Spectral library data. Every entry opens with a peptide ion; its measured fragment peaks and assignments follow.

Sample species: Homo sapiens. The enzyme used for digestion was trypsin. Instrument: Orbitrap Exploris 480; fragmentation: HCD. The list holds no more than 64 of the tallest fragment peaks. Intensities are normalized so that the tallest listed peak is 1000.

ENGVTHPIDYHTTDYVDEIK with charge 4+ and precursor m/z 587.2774
129.0658:96
129.1022:261 = y1-H2O
130.0862:156 = y1-NH3
136.0756:407 = immonium Y
147.1127:290 = y1
167.0927:93
181.0607:152
195.0876:182
198.0874:112
209.0556:153
211.1192:132 = internal TH-CO
222.0872:156
226.0821:411 = b2-H2O
226.1183:70
227.2910:487
227.2991:743
239.1138:715 = internal TH
245.0768:131 = internal DE
260.1969:338 = y2
278.1134:110
283.1035:78 = b3-H2O
301.1295:73 = internal YH
326.1712:93 = internal PID
336.1667:203 = internal THP
337.1507:1000
354.1773:90
367.2090:72
371.2288:93 = y3-H2O
389.2391:83 = y3
395.2040:122 = internal GVTH
483.7275:69
504.2658:340 = y4
564.2725:96
570.2733:198 = y14(3+)
578.2745:69
603.3358:94 = y5
616.2939:183
620.3244:68
626.2935:92 = internal PIDYH
643.9739:135
649.6423:283 = y16(3+)
649.9764:395 = y16(3+) M+1
682.6669:130 = y17(3+)
683.8201:123
692.3234:190 = y11(2+)
695.6696:154
701.6721:440 = y18(3+)
720.3672:93
728.3398:108
740.0214:69
749.8378:120 = y12(2+)
764.8320:73
766.3970:132 = y6
773.3329:236
781.8488:119 = b14-H2O(2+)
841.3708:84
845.9021:120 = y14-H2O(2+)
846.4033:229 = y14-H2O(2+) M+1
854.9059:931 = y14(2+)
881.4246:136 = y7
922.9120:70
943.4141:88
982.4703:234 = y8
1083.5190:201 = y9
Match confidence: very high, 99%

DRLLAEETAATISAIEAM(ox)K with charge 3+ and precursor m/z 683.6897
120.0808:446
129.1023:238 = y1-H2O
130.0864:61 = y1-NH3
136.0758:87
143.1179:44
147.1129:85 = y1
155.0816:33
159.0918:58
187.1443:74
201.1234:46
203.4772:32
211.1445:54
215.1389:67
217.0818:34
219.1493:375
226.1187:40
227.2925:1000
227.3006:445
227.3053:44
239.0947:31
245.0771:45
247.1441:75
260.1972:51
263.1035:39
267.6328:33
276.1710:80 = b5-H2O(2+)
365.1857:44 = y3
392.1451:64
429.0885:101
456.2372:31
491.2545:66 = b9-H2O(2+)
569.3410:70 = b5
577.2952:46 = b11-H2O(2+)
586.3013:39 = b11(2+)
607.3120:52 = y5
614.3502:39 = y6-CH4SO
668.3494:68
677.6844:37 = parent-H2O(3+)
678.3517:80 = y6
698.3828:57 = b6
701.3835:41 = y7-CH4SO
712.4343:104
713.4391:122
740.9102:66
765.3803:186 = y7
778.9496:34
809.8604:53
827.4252:60 = b7
842.4823:43
878.4649:65 = y8
892.4818:31
900.9852:90
901.4863:261
928.4749:34 = b8
929.4734:34 = b8 M+1
971.5219:45 = a9
975.0229:126
979.5102:31 = y9
991.5655:51
999.5098:65 = b9
1070.5468:63 = b10
1153.5883:132 = b11-H2O
1171.5973:53 = b11
1196.5634:35
Match confidence: very high, 99%